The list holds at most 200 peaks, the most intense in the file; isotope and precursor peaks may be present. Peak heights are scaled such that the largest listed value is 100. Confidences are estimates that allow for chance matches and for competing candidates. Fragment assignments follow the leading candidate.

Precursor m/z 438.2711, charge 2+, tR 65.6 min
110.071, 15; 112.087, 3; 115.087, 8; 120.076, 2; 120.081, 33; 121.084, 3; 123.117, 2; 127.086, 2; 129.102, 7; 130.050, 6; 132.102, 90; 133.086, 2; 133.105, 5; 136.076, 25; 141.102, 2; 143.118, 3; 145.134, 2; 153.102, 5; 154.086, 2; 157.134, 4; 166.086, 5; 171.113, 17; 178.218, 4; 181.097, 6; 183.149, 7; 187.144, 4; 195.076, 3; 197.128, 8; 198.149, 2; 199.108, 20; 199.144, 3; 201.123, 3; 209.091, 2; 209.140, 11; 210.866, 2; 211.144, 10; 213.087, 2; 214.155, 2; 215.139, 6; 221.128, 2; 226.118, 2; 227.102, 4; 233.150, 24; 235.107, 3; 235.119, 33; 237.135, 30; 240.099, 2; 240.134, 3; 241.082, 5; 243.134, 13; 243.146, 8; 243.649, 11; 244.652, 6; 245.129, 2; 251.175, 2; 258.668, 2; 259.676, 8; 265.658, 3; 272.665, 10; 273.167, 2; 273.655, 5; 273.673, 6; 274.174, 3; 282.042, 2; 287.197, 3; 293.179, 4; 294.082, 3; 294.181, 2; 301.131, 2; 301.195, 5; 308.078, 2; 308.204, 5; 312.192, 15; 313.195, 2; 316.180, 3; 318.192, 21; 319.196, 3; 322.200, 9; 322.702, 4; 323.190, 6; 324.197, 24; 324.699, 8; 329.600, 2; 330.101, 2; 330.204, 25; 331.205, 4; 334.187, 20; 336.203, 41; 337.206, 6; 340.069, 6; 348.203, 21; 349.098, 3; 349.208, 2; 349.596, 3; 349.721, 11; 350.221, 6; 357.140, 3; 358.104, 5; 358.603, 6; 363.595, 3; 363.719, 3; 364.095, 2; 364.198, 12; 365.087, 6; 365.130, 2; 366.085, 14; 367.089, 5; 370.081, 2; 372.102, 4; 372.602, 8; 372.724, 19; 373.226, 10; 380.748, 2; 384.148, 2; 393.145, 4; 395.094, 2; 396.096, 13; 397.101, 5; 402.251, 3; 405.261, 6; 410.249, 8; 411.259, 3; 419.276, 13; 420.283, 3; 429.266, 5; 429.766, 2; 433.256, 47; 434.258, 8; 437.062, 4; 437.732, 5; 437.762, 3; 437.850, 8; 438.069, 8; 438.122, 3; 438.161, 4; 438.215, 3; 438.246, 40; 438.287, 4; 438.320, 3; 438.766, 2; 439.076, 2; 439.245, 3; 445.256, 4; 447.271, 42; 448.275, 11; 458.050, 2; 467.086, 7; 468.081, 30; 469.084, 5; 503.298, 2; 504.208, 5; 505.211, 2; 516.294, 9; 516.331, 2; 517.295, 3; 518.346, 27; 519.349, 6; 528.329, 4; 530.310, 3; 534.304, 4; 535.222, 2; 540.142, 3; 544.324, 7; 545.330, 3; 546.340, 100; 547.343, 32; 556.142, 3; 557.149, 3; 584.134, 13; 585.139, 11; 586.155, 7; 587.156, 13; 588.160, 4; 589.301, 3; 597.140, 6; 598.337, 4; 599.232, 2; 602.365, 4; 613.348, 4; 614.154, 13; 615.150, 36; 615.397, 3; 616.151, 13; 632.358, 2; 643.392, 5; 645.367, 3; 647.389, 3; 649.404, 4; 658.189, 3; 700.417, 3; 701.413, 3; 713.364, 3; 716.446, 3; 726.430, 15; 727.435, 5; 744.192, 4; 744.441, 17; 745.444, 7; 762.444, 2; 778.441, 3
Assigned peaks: 132.102 [y1 +L], 233.150 [y2 +T], 330.204 [y3 +P], 429.266 [y4 +V], 762.444 [y7 +PHV], 211.144 [b2 +LP], 348.203 [b3 +H], 447.271 [b4 +V], 546.340 [b5 +V], 273.673 [b5++], 643.392 [b6 +P], 322.200 [b6++], 744.441 [b7 +T], 372.724 [b7++], 215.139 [y2-H2O], 312.192 [y3-H2O], 411.259 [y4-H2O], 647.389 [y6-H2O], 324.197 [y6-H2O++], 726.430 [b7-H2O], 363.719 [b7-H2O++], 183.149 [a2], 419.276 [a4], 518.346 [a5], 615.397 [a6], 716.446 [a7], 334.187 [internal-PHV], 336.203 [internal-HVV], 433.256 [internal-PHVV], 530.310 [internal-PHVVP], 110.071 [immonium H], 133.105 [y1 isotope], 274.174 [b5++ isotope], 313.195 [y3-H2O isotope], 322.702 [b6++ isotope], 324.699 [y6-H2O++ isotope], 331.205 [y3 isotope], 337.206 [internal-HVV isotope], 349.208 [b3 isotope], 373.226 [b7++ isotope], 420.283 [a4 isotope], 434.258 [internal-PHVV isotope], 448.275 [b4 isotope], 519.349 [a5 isotope], 547.343 [b5 isotope], 727.435 [b7-H2O isotope], 745.444 [b7 isotope]
Call: LPHVVPTL
Probability correct: 85%
Alternative assignments: IYRLPTL - 15%
Different peptides fit this precursor.
PTMs: none
Molecular formula: C42H70N10O10
Calculated monoisotopic mass: 874.5276 Da
Intensity explained: 44%
Bond coverage: 7 of 7
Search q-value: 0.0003
Protein match: Dynein axonemal assembly factor 5 (DNAAF5, Q86Y56)
Protein positions: 602-609
Organism: Homo sapiens
Neutral mass: 874.528 Da

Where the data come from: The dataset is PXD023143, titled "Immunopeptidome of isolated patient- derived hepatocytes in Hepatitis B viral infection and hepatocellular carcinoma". The sample comes from Homo sapiens. Conditions of this sample: extract: HLA-I bound peptides (immunoprecipitation). The workflow contained no protease digestion step. Fragmentation by HCD; spectra measured on Orbitrap Fusion Lumos.